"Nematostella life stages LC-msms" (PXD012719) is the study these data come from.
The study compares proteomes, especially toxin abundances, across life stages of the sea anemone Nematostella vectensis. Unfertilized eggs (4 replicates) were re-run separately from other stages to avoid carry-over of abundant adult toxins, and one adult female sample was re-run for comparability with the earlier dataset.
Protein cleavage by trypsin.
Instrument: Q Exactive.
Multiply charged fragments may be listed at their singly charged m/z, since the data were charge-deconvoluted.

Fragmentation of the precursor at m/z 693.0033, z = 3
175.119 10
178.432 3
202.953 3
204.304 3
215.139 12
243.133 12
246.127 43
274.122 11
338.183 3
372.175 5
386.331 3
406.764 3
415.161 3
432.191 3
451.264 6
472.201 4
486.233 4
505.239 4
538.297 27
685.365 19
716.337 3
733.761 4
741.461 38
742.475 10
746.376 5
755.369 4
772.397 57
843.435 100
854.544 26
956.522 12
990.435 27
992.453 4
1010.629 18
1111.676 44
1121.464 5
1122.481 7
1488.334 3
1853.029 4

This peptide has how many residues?
It has 18 residues.

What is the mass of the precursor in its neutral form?
By the relation M = (m/z − 1.00728) × 3, M is 2075.988 Da.

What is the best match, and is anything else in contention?
IEEFGGLEDMIASFSLYR
Est. probability: 0.99
Competing matches: -

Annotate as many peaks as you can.
175.119 = y1, 215.139 = a2, 243.133 = b2, 338.183 = y2, 372.175 = b3, 451.264 = y3, 538.297 = y4, 685.365 = y5, 746.376 = b7, 755.369 = y6-17, 772.397 = y6, 843.435 = y7, 956.522 = y8, 990.435 = b9, 1121.464 = b10

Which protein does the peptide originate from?
C2 domain-containing protein (NEMVEDRAFT_v1g98802, A7RZG6), residues 1288 to 1305.

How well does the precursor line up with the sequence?
The calculated m/z is 693.0031, so the error is +0.3 ppm.